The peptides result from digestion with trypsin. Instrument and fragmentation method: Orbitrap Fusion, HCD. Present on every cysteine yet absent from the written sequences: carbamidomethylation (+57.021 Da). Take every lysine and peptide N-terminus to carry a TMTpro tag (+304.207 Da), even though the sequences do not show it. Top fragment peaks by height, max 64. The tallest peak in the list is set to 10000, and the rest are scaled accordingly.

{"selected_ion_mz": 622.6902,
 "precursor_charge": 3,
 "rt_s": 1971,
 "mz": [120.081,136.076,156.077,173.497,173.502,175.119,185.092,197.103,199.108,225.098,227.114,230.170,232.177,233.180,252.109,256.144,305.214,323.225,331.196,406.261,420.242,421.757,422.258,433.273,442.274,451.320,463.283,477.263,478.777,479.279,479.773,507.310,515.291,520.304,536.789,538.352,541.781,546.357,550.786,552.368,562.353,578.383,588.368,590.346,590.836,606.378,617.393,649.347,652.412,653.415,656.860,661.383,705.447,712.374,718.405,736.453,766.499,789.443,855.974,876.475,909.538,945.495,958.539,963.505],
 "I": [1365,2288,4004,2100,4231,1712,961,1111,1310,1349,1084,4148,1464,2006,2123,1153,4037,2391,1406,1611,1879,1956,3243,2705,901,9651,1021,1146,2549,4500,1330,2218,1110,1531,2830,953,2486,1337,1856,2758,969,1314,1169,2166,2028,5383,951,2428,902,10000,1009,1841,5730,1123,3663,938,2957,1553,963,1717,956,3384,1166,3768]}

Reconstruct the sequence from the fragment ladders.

Neutral mass 1865.049 Da (precursor m/z 622.6902, 3+).

y-ion ladder, read starting at the C-terminus, from H2O plus a proton (19.018):
y1 451.320: +432.302 = K(+304.21)
y2 552.368: +101.048 = T
y3 653.415: +101.047 = T
y4 766.499: +113.084 = L/I
The whole peptide (MH+) lies 1099.56 above the last y ion, matching a gap that this step does not resolve

b series, N-terminal residue first, counted from a proton (1.007):
b1 420.242: +419.235 = D with the terminal +304.21
b2 477.263: +57.021 = G
b3 590.346: +113.083 = L/I
b4 661.383: +71.037 = A
b5 718.405: +57.022 = G
b6 789.443: +71.038 = A
b7 876.475: +87.032 = S
b8 963.505: +87.030 = S

Joining the ladders at b 963.505 and y 766.499: 137.06 = H

The peptide matched here is DGLAGASSHITTK; its mass is calculated as 1865.050 Da. The steps do not tell L from I, so the letters chosen there are not shown by the ladders.

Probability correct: 99%
Annotated peaks: {"451.320": "y1+", "552.368": "y2+", "653.415": "y3+", "766.499": "y4+", "420.242": "b1+", "477.263": "b2+", "590.346": "b3+", "661.383": "b4+", "718.405": "b5+", "789.443": "b6+", "876.475": "b7+", "963.505": "b8+", "550.786": "b9++", "945.495": "b8-H2O+", "541.781": "b9-H2O++", "562.353": "a3+", "305.214": "tag ion"}